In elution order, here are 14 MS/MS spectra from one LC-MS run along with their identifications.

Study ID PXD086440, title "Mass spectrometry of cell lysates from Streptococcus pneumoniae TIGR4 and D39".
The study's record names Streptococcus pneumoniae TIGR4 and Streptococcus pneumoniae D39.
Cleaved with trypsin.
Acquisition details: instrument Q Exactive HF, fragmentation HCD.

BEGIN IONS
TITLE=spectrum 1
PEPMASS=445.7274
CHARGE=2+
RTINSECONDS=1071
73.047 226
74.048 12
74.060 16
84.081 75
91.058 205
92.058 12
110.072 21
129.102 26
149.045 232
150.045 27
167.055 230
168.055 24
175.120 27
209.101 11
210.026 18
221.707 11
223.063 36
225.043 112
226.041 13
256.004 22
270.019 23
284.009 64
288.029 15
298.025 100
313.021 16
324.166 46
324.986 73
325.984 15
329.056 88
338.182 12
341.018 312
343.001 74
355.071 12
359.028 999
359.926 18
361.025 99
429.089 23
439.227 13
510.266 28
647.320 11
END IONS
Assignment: KDHATYR
Confidence: probable
Modifications: none | Backbone bonds with an ion: 5 of 6 | Protein's organism: Streptococcus pneumoniae
Ions assigned: 175.120 -> y_1, 338.182 -> y_2, 439.227 -> y_3, 510.266 -> y_4, 647.320 -> y_5, 324.166 -> y_5++, 74.060 -> Imm-T, 84.081 -> Imm-K-NH3, 110.072 -> Imm-H

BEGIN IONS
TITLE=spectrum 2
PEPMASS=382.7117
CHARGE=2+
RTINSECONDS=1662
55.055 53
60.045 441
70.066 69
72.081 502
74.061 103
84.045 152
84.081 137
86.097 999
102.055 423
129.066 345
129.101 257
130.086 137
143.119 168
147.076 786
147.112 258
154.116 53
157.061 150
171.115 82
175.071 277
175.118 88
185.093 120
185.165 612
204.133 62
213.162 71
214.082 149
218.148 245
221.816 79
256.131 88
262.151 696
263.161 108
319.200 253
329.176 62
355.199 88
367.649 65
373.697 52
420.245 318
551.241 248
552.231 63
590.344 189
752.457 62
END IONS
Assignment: SSGITTAK
Confidence: secure
Modifications: none | Backbone bonds with an ion: 5 of 7 | Protein's organism: Streptococcus pneumoniae
Ions assigned: 147.112 -> y_1, 218.148 -> y_2, 319.200 -> y_3, 420.245 -> y_4, 590.344 -> y_6, 175.071 -> b_2, 129.101 -> y_1-H2O, 130.086 -> y_1-NH3, 157.061 -> b_2-H2O, 214.082 -> b_3-H2O, 60.045 -> a_1, 147.076 -> a_2, 74.061 -> Imm-T, 84.081 -> Imm-K-NH3, 86.097 -> Imm-L/I

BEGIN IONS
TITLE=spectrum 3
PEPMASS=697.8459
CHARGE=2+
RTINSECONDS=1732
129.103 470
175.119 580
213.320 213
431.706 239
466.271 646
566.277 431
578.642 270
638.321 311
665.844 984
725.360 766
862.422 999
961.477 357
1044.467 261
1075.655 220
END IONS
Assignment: KASM(ox)VHSGDYKR
Confidence: secure
Modifications: oxidation on M4 | Backbone bonds with an ion: 6 of 11 | Protein's organism: Streptococcus pneumoniae
Ions assigned: 175.119 -> y_1, 466.271 -> y_3, 638.321 -> y_5, 725.360 -> y_6, 862.422 -> y_7, 431.706 -> y_7++, 961.477 -> y_8, 665.844 -> precursor-CH4SO++

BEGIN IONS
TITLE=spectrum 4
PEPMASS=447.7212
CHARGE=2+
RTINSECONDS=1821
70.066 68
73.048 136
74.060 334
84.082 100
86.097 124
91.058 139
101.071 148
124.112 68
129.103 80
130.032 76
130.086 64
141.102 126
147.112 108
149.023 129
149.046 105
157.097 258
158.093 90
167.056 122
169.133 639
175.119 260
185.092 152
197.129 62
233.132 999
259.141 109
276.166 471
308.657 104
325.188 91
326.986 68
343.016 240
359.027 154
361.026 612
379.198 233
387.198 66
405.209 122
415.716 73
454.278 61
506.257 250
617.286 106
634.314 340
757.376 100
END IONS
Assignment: M(ox)IQTETR
Confidence: secure
Modifications: oxidation on M1 | Backbone bonds with an ion: 5 of 6 | Protein's organism: Streptococcus pneumoniae
Ions assigned: 175.119 -> y_1, 276.166 -> y_2, 405.209 -> y_3, 506.257 -> y_4, 634.314 -> y_5, 158.093 -> y_1-NH3, 259.141 -> y_2-NH3, 387.198 -> y_3-H2O, 617.286 -> y_5-NH3, 308.657 -> y_5-H2O++, 197.129 -> b_2-CH4SO, 325.188 -> b_3-CH4SO, 233.132 -> a_2, 74.060 -> Imm-T, 86.097 -> Imm-L/I, 101.071 -> Imm-Q

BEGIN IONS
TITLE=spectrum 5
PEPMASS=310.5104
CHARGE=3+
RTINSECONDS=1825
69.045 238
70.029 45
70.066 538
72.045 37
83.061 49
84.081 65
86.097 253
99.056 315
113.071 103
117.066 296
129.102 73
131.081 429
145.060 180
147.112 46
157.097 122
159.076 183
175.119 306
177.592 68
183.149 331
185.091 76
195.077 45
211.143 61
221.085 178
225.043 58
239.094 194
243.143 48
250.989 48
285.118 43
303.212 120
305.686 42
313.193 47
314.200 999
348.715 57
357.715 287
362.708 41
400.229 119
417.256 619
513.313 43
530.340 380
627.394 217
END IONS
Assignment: GSASPINKR
Confidence: secure
Modifications: none | Backbone bonds with an ion: 7 of 8 | Protein's organism: Streptococcus pneumoniae
Ions assigned: 175.119 -> y_1, 303.212 -> y_2, 417.256 -> y_3, 530.340 -> y_4, 627.394 -> y_5, 314.200 -> y_5++, 357.715 -> y_6++, 145.060 -> b_2, 400.229 -> y_3-NH3, 513.313 -> y_4-NH3, 305.686 -> y_5-NH3++, 285.118 -> b_4-H2O, 117.066 -> a_2, 131.081 -> internal SA-CO, 157.097 -> internal SP-CO, 159.076 -> internal SA, 183.149 -> internal PI-CO, 185.091 -> internal SP, 211.143 -> internal PI, 243.143 -> internal NK, 70.066 -> Imm-P, 84.081 -> Imm-K-NH3, 86.097 -> Imm-L/I

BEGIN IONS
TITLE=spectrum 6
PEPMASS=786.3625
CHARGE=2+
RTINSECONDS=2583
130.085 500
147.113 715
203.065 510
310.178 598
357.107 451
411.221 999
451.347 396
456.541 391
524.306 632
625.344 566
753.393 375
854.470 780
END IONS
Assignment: SDDGSQQTQTITYK
Confidence: secure
Modifications: none | Backbone bonds with an ion: 7 of 13 | Protein's organism: Streptococcus pneumoniae
Ions assigned: 147.113 -> y_1, 310.178 -> y_2, 411.221 -> y_3, 524.306 -> y_4, 625.344 -> y_5, 854.470 -> y_7, 203.065 -> b_2, 130.085 -> y_1-NH3, 357.107 -> b_4-H2O

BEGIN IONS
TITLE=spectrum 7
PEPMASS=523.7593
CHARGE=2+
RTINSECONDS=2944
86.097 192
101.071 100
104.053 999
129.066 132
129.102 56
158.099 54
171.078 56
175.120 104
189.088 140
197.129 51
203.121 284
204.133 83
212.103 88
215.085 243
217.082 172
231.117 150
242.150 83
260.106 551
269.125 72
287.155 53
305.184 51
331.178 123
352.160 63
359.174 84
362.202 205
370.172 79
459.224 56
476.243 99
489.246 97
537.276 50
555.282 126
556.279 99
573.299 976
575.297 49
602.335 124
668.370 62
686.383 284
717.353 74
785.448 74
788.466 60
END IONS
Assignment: SELDLANER
Confidence: secure
Modifications: none | Backbone bonds with an ion: 5 of 8 | Protein's organism: Streptococcus pneumoniae
Ions assigned: 175.120 -> y_1, 489.246 -> y_4, 602.335 -> y_5, 717.353 -> y_6, 359.174 -> y_6++, 217.082 -> b_2, 189.088 -> a_2, 86.097 -> Imm-L/I
Probably mixed in: GAMVLPNGTGK/2 at m/z 522.78, with 129.066 -> b_2, 204.133 -> y_2, 260.106 -> b_3, 305.184 -> y_3, 362.202 -> y_4, 573.299 -> y_6, 686.383 -> y_7

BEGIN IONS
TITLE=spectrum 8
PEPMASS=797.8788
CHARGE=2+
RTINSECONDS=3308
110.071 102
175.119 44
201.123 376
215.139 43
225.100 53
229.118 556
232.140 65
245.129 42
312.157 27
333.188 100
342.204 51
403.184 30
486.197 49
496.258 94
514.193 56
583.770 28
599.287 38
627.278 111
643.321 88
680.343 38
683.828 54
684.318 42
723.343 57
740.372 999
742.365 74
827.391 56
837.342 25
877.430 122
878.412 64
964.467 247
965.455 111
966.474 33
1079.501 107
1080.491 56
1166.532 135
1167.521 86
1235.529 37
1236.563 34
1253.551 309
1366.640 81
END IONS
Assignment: VEISSDSHPFYTGR
Confidence: secure
Modifications: none | Backbone bonds with an ion: 12 of 13 | Protein's organism: Streptococcus pneumoniae
Ions assigned: 175.119 -> y_1, 232.140 -> y_2, 333.188 -> y_3, 496.258 -> y_4, 643.321 -> y_5, 740.372 -> y_6, 877.430 -> y_7, 964.467 -> y_8, 1079.501 -> y_9, 1166.532 -> y_10, 583.770 -> y_10++, 1253.551 -> y_11, 627.278 -> y_11++, 1366.640 -> y_12, 683.828 -> y_12++, 229.118 -> b_2, 342.204 -> b_3, 723.343 -> y_6-NH3, 1235.529 -> y_11-H2O, 201.123 -> a_2, 225.100 -> internal SH, 245.129 -> internal PF, 403.184 -> internal ISSD, 110.071 -> Imm-H

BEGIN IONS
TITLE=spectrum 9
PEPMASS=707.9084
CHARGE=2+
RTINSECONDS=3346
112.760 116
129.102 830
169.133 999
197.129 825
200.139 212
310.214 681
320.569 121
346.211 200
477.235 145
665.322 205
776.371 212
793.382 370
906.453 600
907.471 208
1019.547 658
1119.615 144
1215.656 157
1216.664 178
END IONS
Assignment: KAPVLIQTSMGAAK
Confidence: probable
Modifications: none | Backbone bonds with an ion: 6 of 13 | Protein's organism: Streptococcus pneumoniae
Ions assigned: 346.211 -> y_4, 665.322 -> y_7, 793.382 -> y_8, 906.453 -> y_9, 1019.547 -> y_10, 1215.656 -> y_12, 200.139 -> b_2, 129.102 -> y_1-H2O, 1216.664 -> y_12 iso1

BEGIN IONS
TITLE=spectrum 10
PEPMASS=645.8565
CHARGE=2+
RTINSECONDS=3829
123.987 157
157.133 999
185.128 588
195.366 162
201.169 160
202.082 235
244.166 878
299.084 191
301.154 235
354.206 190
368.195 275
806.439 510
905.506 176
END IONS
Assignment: ALNSVSLSFQPK
Confidence: probable
Modifications: none | Backbone bonds with an ion: 4 of 11 | Protein's organism: Streptococcus pneumoniae
Ions assigned: 244.166 -> y_2, 806.439 -> y_7, 905.506 -> y_8, 185.128 -> b_2, 368.195 -> b_4-H2O, 157.133 -> a_2, 202.082 -> internal NS

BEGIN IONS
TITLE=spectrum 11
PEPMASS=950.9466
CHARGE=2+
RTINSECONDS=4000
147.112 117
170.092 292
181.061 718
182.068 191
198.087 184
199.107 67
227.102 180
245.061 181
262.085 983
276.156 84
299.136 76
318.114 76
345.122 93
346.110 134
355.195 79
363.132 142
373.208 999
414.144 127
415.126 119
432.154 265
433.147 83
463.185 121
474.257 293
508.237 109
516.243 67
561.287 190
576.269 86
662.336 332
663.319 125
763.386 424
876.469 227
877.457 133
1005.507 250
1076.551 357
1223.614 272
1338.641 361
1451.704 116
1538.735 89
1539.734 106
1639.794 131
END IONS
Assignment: NM(ox)TSLDFAEITTSTPEK
Confidence: secure
Modifications: oxidation on M2 | Backbone bonds with an ion: 15 of 16 | Protein's organism: Streptococcus pneumoniae
Ions assigned: 147.112 -> y_1, 276.156 -> y_2, 373.208 -> y_3, 474.257 -> y_4, 561.287 -> y_5, 662.336 -> y_6, 763.386 -> y_7, 876.469 -> y_8, 1005.507 -> y_9, 1076.551 -> y_10, 1223.614 -> y_11, 1338.641 -> y_12, 1451.704 -> y_13, 1538.735 -> y_14, 1639.794 -> y_15, 262.085 -> b_2, 363.132 -> b_3, 355.195 -> y_3-H2O, 198.087 -> b_2-CH4SO, 245.061 -> b_2-NH3, 299.136 -> b_3-CH4SO, 345.122 -> b_3-H2O, 346.110 -> b_3-NH3, 432.154 -> b_4-H2O, 433.147 -> b_4-NH3, 199.107 -> internal TP, 227.102 -> internal PE, 463.185 -> internal DFAE, 1539.734 -> y_14 iso1

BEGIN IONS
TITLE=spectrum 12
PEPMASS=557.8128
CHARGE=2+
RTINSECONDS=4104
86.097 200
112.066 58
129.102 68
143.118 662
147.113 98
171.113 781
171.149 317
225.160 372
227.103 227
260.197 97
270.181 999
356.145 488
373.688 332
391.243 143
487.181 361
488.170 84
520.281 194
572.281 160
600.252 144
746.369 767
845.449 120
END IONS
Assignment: GLVVPEEMLK
Confidence: secure
Modifications: none | Backbone bonds with an ion: 6 of 9 | Protein's organism: Streptococcus pneumoniae
Ions assigned: 147.113 -> y_1, 260.197 -> y_2, 520.281 -> y_4, 746.369 -> y_6, 373.688 -> y_6++, 845.449 -> y_7, 171.113 -> b_2, 270.181 -> b_3, 129.102 -> y_1-H2O, 143.118 -> a_2, 227.103 -> internal PE, 356.145 -> internal PEE, 86.097 -> Imm-L/I

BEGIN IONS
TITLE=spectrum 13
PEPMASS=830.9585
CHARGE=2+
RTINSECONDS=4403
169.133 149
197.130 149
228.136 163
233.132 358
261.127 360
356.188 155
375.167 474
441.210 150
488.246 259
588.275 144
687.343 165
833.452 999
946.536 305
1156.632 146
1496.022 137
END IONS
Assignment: M(ox)INLQVIPGNTAFVK
Confidence: probable
Modifications: oxidation on M1 | Backbone bonds with an ion: 4 of 14 | Protein's organism: Streptococcus pneumoniae
Ions assigned: 833.452 -> y_8, 946.536 -> y_9, 261.127 -> b_2, 375.167 -> b_3, 1156.632 -> y_11-NH3, 197.130 -> b_2-CH4SO, 233.132 -> a_2, 228.136 -> internal IN, 441.210 -> internal PGNTA, 588.275 -> internal PGNTAF

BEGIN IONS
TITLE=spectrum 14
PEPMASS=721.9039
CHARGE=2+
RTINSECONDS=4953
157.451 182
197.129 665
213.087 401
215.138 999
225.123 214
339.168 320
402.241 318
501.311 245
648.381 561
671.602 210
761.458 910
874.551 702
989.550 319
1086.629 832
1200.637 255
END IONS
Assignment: EINPDILFVINR
Confidence: secure
Modifications: none | Backbone bonds with an ion: 6 of 11 | Protein's organism: Streptococcus pneumoniae
Ions assigned: 402.241 -> y_3, 501.311 -> y_4, 648.381 -> y_5, 761.458 -> y_6, 874.551 -> y_7, 1086.629 -> y_9, 225.123 -> b_2-H2O, 339.168 -> b_3-H2O, 215.138 -> a_2, 213.087 -> internal PD